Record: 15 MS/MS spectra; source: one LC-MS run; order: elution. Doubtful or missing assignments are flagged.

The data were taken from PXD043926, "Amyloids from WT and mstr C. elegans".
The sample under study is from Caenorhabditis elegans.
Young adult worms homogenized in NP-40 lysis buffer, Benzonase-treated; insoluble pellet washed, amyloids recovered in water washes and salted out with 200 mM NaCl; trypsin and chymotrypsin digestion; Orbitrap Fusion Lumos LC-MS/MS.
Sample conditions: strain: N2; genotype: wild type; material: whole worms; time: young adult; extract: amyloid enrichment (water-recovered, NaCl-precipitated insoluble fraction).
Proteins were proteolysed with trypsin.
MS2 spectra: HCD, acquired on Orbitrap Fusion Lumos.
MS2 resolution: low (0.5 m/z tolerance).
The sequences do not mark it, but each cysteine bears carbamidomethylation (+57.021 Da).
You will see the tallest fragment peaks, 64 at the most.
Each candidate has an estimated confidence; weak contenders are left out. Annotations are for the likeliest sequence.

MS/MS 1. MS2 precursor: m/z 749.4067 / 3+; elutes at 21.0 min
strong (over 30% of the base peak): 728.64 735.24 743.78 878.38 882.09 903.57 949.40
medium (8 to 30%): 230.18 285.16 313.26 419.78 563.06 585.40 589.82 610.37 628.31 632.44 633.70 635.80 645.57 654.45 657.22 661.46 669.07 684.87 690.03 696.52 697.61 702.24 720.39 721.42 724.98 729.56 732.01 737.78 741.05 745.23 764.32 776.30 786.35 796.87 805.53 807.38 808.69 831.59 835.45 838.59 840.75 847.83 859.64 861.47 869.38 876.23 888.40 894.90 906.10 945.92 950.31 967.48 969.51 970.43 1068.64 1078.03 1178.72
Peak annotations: y6 (807.38), y7 +A (878.38), y8 +A (949.40), y10 +TK (1178.72), y10^2 (589.82), y16^2 (903.57), y17^2 +K (967.48), y17^3 (645.57), b4 (313.26), b9 (838.59), b9^2 (419.78), b10 +M (969.51), b11 +V (1068.64), b14^2 +TKA (684.87), b15^2 +A (720.39), b12^2 or b18^3 (585.40), prec-18^3 (743.78), y8 iso1 (950.31), b10 iso1 (970.43)
Peptide: AAGLKPTQAMVTKAAGQEFK[Carbamyl]R, low

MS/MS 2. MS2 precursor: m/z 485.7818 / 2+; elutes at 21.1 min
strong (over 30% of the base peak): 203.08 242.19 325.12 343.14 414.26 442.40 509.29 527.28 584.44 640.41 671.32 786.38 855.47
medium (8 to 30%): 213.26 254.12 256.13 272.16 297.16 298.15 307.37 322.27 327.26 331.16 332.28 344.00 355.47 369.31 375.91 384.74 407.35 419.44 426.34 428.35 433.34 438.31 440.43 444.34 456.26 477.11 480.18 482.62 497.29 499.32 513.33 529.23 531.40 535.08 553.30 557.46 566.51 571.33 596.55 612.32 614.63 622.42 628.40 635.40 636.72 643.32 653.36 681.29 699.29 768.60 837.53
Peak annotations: y2 +SP (203.08), y3 +K (331.16), y4 +L (444.34), y5 +L (557.46), y6 +A (628.40), y7 +A (699.29), y8 +S (786.38), y9^2 +P (442.40), b3 +SPS (272.16), b4 +A (343.14), b5 +A (414.26), b6 +L (527.28), b7 +L (640.41), b9 +KS (855.47), b3-18 (254.12), b4-18 (325.12), b6-18 (509.29)
Peptide: SPSAALLKSP, high
PTMs: none
Formula: C43H75N11O14
Share of listed intensity explained: 41%
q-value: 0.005
Taxon: Caenorhabditis elegans
Residues the ladder does not order: none

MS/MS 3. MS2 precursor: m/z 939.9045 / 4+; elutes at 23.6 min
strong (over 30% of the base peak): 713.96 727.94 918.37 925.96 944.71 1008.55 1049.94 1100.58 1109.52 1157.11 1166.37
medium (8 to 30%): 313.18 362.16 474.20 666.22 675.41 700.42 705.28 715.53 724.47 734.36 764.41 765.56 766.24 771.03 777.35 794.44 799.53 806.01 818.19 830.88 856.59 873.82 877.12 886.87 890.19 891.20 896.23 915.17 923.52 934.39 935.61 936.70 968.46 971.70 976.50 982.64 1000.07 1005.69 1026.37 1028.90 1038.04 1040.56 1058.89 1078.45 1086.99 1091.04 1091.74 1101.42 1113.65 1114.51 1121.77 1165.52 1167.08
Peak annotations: y3 +SQK (362.16), y6 +QYA (724.47), y13^2 (713.96), b8 (896.23), b15^2 (886.87), b17^2 +DQ (1008.55), b18^2 +T (1058.89), b19^2 +T (1109.52), b20^2 +I (1166.37), b6-18 (666.22), b19-18^2 (1100.58), b20-18^2 (1157.11), b16^2 or b25^3 (944.71), y19^2 or b18-18^2 (1049.94)
Peptide: MVDSNHPDYSHECSIDQTTIPSQMGSN[Deamidated]QYASQK, very low; alternatively MVDSNHPDYSHECSIDQTTIPSQMGSNQYASQK via the M+1 peak, very low; alternatively MVDSNHPDYSHECSIDQTTIPSQ[Deamidated]MGSNQYASQK, very low

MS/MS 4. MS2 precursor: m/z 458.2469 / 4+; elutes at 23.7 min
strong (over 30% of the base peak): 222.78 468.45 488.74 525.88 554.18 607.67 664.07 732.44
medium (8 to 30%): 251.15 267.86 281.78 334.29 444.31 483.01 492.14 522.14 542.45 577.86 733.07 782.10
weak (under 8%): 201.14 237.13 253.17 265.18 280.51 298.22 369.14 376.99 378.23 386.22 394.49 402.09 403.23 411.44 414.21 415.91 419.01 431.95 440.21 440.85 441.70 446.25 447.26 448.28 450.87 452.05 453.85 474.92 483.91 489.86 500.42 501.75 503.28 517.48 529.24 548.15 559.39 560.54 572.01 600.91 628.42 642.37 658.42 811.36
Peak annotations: y3 +IRR (444.31), y3^2 (222.78), y4 +D (559.39), y5 +V (658.42), y7^2 +NY (468.45), y8^2 +N[Deamidated] (525.88), y9^2 +Y (607.67), y10^2 +L (664.07), y11^2 +H (732.44), y11^3 (488.74), y12^2 +V (782.10), y13^3 +P (554.18), y4-17 (542.45), y14^3 or b10-18^2 (577.86)
Peptide: VAPVHLYN[Deamidated]NYVDIRR, fairly high; alternatively VAPVHLYNN[Deamidated]YVDIRR, very low
Too few site-determining ions to place the modification firmly.
PTMs: deamidation on N8
Formula: C83H128N24O23
Share of listed intensity explained: 60%
Taxon: Caenorhabditis elegans
Residues the ladder does not order: V1-A2, N9-Y10, I13-R15

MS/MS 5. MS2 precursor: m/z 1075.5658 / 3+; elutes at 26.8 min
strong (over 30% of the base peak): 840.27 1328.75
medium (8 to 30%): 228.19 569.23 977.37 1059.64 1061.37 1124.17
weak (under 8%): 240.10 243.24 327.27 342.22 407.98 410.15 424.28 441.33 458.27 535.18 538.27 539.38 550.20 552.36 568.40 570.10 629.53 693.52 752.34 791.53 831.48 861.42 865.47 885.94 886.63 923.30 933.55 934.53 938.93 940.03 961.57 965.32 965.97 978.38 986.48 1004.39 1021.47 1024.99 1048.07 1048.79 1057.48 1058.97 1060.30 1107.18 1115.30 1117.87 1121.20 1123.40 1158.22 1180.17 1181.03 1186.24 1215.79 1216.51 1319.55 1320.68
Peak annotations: y14^2 (791.53), y15^2 +P (840.27), y19^2 (1059.64), y21^2 +IQ (1180.17), y22^2 +A (1215.79), b2 +LN (228.19), b3 +V (327.27), b4 +N (441.33), b5 +Q (569.23), b8 +PQA (865.47), b4-17 (424.28), b5-17 (552.36), b9-17 (961.57), b5 iso1 (570.10)
Peptide: LNVNQPQAIQPQVDPPVQTVNEGEPSRIR via the M+1 peak, fairly high
PTMs: none
Formula: C138H227N43O46
Share of listed intensity explained: 42%
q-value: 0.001
Taxon: Caenorhabditis elegans
Residues the ladder does not order: L1-N2, P6-Q7, I9-Q10, P11-D14, P16-R29

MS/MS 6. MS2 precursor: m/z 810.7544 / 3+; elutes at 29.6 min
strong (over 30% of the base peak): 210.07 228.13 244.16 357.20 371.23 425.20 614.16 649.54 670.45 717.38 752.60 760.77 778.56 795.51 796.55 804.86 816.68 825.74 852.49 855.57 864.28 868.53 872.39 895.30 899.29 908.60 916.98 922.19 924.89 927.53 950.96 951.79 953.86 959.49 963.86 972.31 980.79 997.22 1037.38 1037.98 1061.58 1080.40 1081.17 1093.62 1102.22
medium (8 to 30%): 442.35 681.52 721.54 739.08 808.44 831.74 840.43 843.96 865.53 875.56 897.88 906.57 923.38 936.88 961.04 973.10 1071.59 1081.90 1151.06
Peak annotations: y9 (1061.58), y14^2 (760.77), y16^2 +AL (852.49), y17^2 +E (916.98), y19^2 +LQ (1037.98), y20^2 +E (1102.22), b2 +IN (228.13), b3 +E (357.20), a4 (442.35), prec-18^3 (804.86)
Peptide: INELQEALDAANSKNASLEKTK[Carbamyl], very low; alternatively INELQEALDAANSK[Carbamyl]NASLEKTK, very low; alternatively INELQEALDAANSKNASLEK[Carbamyl]TK, very low
Too few site-determining ions to place the modification firmly.

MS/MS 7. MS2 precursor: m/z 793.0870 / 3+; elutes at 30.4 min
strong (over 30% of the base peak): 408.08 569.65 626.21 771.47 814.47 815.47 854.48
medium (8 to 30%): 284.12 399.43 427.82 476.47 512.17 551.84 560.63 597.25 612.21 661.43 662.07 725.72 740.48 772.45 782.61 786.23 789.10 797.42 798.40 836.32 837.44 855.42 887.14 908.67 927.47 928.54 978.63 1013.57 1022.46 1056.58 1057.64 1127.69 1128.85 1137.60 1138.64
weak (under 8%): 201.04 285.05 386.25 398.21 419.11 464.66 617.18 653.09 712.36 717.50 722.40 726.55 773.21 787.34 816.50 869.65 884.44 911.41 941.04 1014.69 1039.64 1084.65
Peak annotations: y5 (717.50), y6 +P (814.47), y6^2 (408.08), y7 +L (927.47), y8 +E (1056.58), y9 +A (1127.69), b7 (740.48), b8 +N (854.48), b8^2 (427.82), b10 +PA (1022.46), b10^2 (512.17), b11 +D (1137.60), b11^2 (569.65), b12^2 +L (626.21), b13^2 +A (661.43), b15^2 +EL (782.61), y6-17 (797.42), y8-17 (1039.64), b7-18 (722.40), b8-17 (837.44), b9^2 or y12^3 (476.47), y6-17 iso1 (798.40), y6 iso1 (815.47), b8 iso1 (855.42), y8 iso1 (1057.64), y9 iso1 (1128.85), b11 iso1 (1138.64)
Peptide: EGVRVAQNPADLAELPEEK[Carbamyl]IR, fairly high
PTMs: carbamylation on K19
Formula: C101H169N31O35
Share of listed intensity explained: 61%
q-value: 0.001
Taxon: Caenorhabditis elegans
Residues the ladder does not order: E1-Q7, P9-A10, E17-R21

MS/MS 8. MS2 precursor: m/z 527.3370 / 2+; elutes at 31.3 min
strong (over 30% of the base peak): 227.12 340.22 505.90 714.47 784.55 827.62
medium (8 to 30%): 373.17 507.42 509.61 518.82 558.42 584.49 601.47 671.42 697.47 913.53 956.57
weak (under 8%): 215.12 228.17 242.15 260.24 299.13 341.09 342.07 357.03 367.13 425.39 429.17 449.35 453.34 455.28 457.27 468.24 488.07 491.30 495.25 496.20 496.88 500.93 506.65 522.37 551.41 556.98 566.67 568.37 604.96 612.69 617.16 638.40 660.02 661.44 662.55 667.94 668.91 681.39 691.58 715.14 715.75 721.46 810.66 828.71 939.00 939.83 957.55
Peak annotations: y2 +LK (260.24), y3 +L (373.17), y5 +GK[Carbamyl] (601.47), y6 +I (714.47), y7 +I (827.62), y8 +E (956.57), b2 +PE (227.12), b3 +I (340.22), b4 +I (453.34), b6 +GK[Carbamyl] (681.39), y5-17 (584.49), y6-17 (697.47), y7-17 (810.66), y7 iso1 (828.71), y8 iso1 (957.55)
Peptide: PEIIGK[Carbamyl]LLK, fairly high
PTMs: carbamylation on K6
Formula: C49H88N12O13
Share of listed intensity explained: 45%
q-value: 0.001
Taxon: Caenorhabditis elegans
Residues the ladder does not order: G5-K6, L8-K9

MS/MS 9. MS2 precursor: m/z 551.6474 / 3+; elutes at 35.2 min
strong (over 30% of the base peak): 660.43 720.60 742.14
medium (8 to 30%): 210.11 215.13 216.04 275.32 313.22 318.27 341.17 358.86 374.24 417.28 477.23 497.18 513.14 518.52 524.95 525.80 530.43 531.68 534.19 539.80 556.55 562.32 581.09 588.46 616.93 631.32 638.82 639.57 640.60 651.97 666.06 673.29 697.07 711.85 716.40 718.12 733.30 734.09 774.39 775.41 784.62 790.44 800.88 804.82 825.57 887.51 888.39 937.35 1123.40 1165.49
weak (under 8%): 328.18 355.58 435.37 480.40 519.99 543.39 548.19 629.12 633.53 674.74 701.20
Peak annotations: y2 +K[Carbamyl]K (318.27), y3 +V (417.28), y4 +L (530.43), y5 +W (716.40), y5^2 (358.86), y9^2 (616.93), y10^2 +S (660.43), y11^2 +Y (742.14), b8 (937.35), b9 +W (1123.40), b9^2 (562.32), y7-18^2 (480.40)
Peptide: GLYSRVFNWLVK[Carbamyl]K, medium; alternatively GLYSRVFNWLVKK[Carbamyl], very low
Too few site-determining ions to place the modification firmly.
Taxon: Caenorhabditis elegans

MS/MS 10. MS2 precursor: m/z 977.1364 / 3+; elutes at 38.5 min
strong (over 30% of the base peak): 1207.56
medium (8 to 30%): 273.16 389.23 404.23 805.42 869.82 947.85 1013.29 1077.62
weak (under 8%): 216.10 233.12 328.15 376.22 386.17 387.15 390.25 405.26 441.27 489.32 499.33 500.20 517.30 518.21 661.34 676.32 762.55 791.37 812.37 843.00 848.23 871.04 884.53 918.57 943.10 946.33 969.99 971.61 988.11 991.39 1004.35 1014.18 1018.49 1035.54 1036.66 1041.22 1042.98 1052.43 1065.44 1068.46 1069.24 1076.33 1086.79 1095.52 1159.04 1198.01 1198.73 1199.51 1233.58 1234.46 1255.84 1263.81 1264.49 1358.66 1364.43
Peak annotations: y6 (661.34), y7 +T (762.55), y12 (1233.58), y16^2 (869.82), y19^2 +MGV (1013.29), y22^2 +PYQ (1207.56), y22^3 (805.42), y23^2 +I (1263.81), b2 +SQ (216.10), b3 +G (273.16), b4 +M (404.23), b5 +I (517.30), b7^2 +PY (389.23), b4-18 (386.17), b5-18 (499.33), a4 (376.22), a5 (489.32), y18^2 or b17-18^2 (947.85), b4 iso1 (405.26), b5 iso1 (518.21)
Peptide: SQGMIPYQMGVN[Deamidated]FLESQAGKTGFGQPR, medium; alternatively SQGMIPYQMGVNFLESQ[Deamidated]AGKTGFGQPR, very low
Too few site-determining ions to place the modification firmly.
Taxon: Caenorhabditis elegans

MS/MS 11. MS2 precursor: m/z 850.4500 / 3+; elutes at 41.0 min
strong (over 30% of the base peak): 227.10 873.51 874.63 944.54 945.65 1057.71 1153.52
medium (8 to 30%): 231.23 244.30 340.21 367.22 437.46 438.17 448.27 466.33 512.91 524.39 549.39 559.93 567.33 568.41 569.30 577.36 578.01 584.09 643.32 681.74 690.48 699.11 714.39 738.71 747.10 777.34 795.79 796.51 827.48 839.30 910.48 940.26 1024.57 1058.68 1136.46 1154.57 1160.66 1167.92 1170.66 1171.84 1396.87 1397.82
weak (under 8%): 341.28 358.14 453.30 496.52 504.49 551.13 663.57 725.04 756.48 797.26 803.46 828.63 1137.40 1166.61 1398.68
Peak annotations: y2 +IV (231.23), y5 +RFE (663.57), y7 +PL (873.51), y7^2 (437.46), y8 +A (944.54), y9 +L (1057.71), y10 +L (1170.66), y12 +PE (1396.87), y12^2 (699.11), b4 (367.22), b5 +V (466.33), b6 +T (567.33), b8 +TQ (796.51), b9 +N (910.48), b10 +N (1024.57), b10^2 (512.91), b11 +E (1153.52), b11^2 (577.36), b13^2 +PE (690.48), b14^2 +L (747.10), b15^2 +L (803.46), b16^2 +A (839.30), b5-18 (448.27), b6-18 (549.39), b11-18^2 (568.41), a5 (438.17), y7 iso1 (874.63), y8 iso1 (945.65), y9 iso1 (1058.68), b11 iso1 (1154.57), y12 iso1 (1397.82)
Peptide: GAHTVTTQNNEPELLAPLRFEIV, high
PTMs: none
Formula: C113H181N31O36
Share of listed intensity explained: 65%
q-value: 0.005
Taxon: Caenorhabditis elegans
Residues the ladder does not order: G1-T4, T7-Q8, P12-E13, P17-L18, R19-E21, I22-V23

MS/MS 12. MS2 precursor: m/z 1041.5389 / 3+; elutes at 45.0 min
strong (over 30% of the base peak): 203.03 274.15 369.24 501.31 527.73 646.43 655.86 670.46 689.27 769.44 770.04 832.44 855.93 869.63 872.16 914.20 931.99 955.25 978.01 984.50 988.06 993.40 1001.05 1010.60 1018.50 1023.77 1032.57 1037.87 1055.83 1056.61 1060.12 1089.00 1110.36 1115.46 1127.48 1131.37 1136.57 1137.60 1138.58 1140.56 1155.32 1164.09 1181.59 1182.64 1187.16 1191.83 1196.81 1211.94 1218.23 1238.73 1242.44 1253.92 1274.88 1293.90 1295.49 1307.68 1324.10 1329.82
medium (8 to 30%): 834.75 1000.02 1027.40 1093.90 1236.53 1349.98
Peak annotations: y6 (646.43), y12 (1236.53), y13 +G (1293.90), b14^2 (655.86), b25^2 (1181.59), b27^2 +DL (1295.49), b28^2 +G (1324.10), b26^2 or b13 (1238.73)
Peptide: SPSAALLKSPSQAAFGAPFGSMSVADLGSLTR via the M+1 peak, fairly high
PTMs: none
Formula: C137H221N37O44S
Share of listed intensity explained: 11%
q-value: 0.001
Taxon: Caenorhabditis elegans
Residues the ladder does not order: S1-A14, F15-F19, S21-A25, S29-R32

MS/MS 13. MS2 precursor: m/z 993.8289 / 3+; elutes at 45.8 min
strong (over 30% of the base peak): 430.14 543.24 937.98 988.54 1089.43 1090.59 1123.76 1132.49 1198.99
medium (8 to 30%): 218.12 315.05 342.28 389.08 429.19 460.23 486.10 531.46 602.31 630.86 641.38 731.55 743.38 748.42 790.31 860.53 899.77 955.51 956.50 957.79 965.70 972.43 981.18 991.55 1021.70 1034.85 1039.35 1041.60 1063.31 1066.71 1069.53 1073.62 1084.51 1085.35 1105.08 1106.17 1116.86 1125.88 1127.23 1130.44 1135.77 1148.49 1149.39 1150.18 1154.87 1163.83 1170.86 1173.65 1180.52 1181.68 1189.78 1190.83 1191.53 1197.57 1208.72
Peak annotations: y2 +AK (218.12), y3 +K[Carbamyl] (389.08), y4 +A (460.23), y5 +A (531.46), y6 +A (602.31), y7 +E (731.55), y9 +QE (988.54), y10 +T (1089.43), b7 (743.38), b9 +LV (955.51), b10 +E (1084.51), b10^2 (543.24), b11 +I (1197.57), b20^2 (1189.78), y8 or y22^3 (860.53), b11-17 or b20-18^2 (1180.52), y10 iso1 (1090.59)
Peptide: QSKGNDLLVEIWQDYTTQEEAAAK[Carbamyl]AK, fairly high
PTMs: carbamylation on K24
Formula: C129H203N35O46
Share of listed intensity explained: 32%
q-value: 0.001
Taxon: Caenorhabditis elegans
Residues the ladder does not order: Q1-L7, L8-V9, W12-T16, Q18-E19, A25-K26

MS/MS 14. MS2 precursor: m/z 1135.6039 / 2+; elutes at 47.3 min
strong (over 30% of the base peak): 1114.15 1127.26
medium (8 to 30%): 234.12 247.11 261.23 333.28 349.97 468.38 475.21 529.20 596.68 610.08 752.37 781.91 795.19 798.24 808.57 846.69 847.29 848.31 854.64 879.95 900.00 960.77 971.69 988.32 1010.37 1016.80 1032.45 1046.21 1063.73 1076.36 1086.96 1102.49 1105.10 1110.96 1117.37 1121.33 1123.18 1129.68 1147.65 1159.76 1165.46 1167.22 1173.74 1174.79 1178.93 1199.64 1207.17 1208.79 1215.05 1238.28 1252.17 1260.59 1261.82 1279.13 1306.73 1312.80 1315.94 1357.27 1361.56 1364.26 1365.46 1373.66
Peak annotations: y2 +SK (234.12), y3 +V (333.28), y5 +AA (475.21), y10 (848.31), y12 +LA (1032.45), y13 +D (1147.65), y14 +I (1260.59), y15 +L (1373.66), y17^2 +K[Carbamyl]F (846.69), b3 +SFD (349.97), b8 (1010.37), y6-17 (529.20)
Peptide: SFDTKK[Carbamyl]FLIDLASGGTAAAVSK, very low; alternatively SFDTK[Carbamyl]KFLIDLASGGTAAAVSK, very low
Too few site-determining ions to place the modification firmly.

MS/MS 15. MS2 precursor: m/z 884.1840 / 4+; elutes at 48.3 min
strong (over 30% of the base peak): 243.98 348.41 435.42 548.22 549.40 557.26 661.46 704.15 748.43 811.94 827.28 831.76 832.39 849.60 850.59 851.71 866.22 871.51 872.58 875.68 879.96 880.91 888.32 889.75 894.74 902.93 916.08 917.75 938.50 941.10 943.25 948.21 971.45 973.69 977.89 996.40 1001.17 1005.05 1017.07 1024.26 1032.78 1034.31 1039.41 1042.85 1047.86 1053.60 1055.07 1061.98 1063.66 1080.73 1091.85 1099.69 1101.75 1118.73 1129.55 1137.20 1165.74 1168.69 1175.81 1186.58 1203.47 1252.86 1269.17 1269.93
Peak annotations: y3 +MER (435.42), y4 +L (548.22), y5 +L (661.46), y6 +S (748.43), y7 +T (849.60), y8 +F (996.40), y9 +G (1053.60), b8 (888.32), b10 +LQ (1129.55), b11 +G (1186.58), b18^2 (1032.78), b22^2 (1168.69), b25^2 +GSG (1269.17), y7 iso1 (850.59)
Peptide: RLADNCTGLQGFLVFHSFGGGTGSGFTSLLMER via the M+1 peak, fairly high
PTMs: only the fixed ones
Formula: C155H238N44O47S2
Share of listed intensity explained: 26%
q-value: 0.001
Taxon: Caenorhabditis elegans
Residues the ladder does not order: R1-G8, L9-Q10, F12-F18, G19-T22, G23-S24, M31-R33